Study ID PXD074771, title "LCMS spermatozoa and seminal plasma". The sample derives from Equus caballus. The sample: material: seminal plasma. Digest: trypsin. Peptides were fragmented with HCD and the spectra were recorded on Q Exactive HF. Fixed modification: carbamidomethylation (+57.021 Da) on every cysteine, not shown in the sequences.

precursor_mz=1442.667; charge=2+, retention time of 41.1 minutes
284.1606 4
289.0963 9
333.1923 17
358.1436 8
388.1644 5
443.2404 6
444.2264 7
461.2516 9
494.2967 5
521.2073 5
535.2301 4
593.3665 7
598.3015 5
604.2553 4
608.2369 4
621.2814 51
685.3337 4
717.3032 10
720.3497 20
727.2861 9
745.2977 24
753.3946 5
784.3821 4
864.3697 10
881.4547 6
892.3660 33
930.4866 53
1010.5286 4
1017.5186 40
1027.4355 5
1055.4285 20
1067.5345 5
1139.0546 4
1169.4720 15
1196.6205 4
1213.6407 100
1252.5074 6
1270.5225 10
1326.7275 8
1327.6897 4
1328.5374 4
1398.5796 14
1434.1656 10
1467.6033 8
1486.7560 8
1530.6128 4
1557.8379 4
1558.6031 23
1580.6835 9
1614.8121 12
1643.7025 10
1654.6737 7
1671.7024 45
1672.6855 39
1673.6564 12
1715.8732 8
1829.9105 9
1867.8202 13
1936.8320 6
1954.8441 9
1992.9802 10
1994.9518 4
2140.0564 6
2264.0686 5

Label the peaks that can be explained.
y2 +WK: 333.19
y3 +Q: 461.25
y4 +C: 621.28
y5 +V: 720.35
y7 +PL: 930.49
y8 +S: 1017.52
y10 +PV: 1213.64
y11 +I: 1326.73
y12 +C: 1486.76
y14 +GA: 1614.81
y15 +T: 1715.87
y16 +N: 1829.91
y17 +Y: 1992.98
y19^2+ +HF: 1139.05
b3 +PME: 358.14
b4 +Y: 521.21
b5 +S: 608.24
b6 +H: 745.30
b7 +F: 892.37
b8 +Y: 1055.43
b9 +N: 1169.47
b10 +T: 1270.52
b12 +GA: 1398.58
b13 +C: 1558.60
b14 +I: 1671.70
b16 +PV: 1867.82
b17 +S: 1954.84
b20 +PLV: 2264.07
y3-H2O: 443.24
y3-NH3: 444.23
y4-NH3: 604.26
y10-NH3: 1196.62
b6-H2O: 727.29
b10-H2O: 1252.51
b14-NH3: 1654.67
b17-H2O: 1936.83
a6: 717.30
a7: 864.37
a8: 1027.44
a13: 1530.61
a14: 1643.70
prec-NH3^2+: 1434.17
int(PVS): 284.16
int(CQ): 289.10
int(YSH): 388.16
int(PVSPL): 494.30
int(YSHF): 535.23
int(PVSPLV): 593.37
int(PLVCQ): 598.30
int(PLVCQW): 784.38

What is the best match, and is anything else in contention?
#1 PMEYSHFYNTGACIPVSPLVCQWK | near certain

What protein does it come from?
Metalloproteinase inhibitor 2 (A0A3Q2H3B8), residues 168 to 191.